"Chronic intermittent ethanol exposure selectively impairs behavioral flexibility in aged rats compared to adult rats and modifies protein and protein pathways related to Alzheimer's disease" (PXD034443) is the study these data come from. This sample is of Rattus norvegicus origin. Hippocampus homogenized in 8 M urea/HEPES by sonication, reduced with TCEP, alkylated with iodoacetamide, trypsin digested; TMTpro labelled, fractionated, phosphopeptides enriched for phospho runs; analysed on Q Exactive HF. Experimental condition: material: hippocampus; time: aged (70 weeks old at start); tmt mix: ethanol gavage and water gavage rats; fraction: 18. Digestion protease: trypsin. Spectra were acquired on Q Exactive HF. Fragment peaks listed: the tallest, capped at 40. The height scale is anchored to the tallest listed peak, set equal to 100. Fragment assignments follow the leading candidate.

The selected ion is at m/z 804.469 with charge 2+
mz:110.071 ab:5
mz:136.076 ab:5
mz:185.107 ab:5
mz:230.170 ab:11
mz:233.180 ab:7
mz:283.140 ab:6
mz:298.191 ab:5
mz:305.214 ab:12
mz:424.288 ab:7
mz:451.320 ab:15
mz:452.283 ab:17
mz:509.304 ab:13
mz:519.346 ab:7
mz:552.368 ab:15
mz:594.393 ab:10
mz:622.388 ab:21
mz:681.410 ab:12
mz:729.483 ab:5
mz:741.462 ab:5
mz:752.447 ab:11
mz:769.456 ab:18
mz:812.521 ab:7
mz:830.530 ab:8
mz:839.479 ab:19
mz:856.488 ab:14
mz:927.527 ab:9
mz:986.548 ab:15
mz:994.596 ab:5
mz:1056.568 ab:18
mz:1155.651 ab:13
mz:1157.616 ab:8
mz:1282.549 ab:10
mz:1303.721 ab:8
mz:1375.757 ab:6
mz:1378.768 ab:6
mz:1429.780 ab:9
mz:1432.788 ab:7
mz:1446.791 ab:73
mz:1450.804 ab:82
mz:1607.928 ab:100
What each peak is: 451.320 y1 +K[TMTpro], 552.368 y2 +T, 681.410 y3 +E, 752.447 y4 +A, 839.479 y5 +S, 986.548 y6 +F, 452.283 b1 +[TMTpro]-F, 509.304 b2 +G, 622.388 b3 +L, 769.456 b4 +F, 856.488 b5 +S, 927.527 b6 +A, 1056.568 b7 +E, 1157.616 b8 +T, 424.288 a1, 594.393 a3, 741.462 a4, 1607.928 p, 305.214 intact tag
Peptide: [TMTpro]-FGLFSAETK[TMTpro] (99%)
Elemental formula: C63[13C]14H120N12[15N]4O20
Backbone bonds with an ion: 8 of 8
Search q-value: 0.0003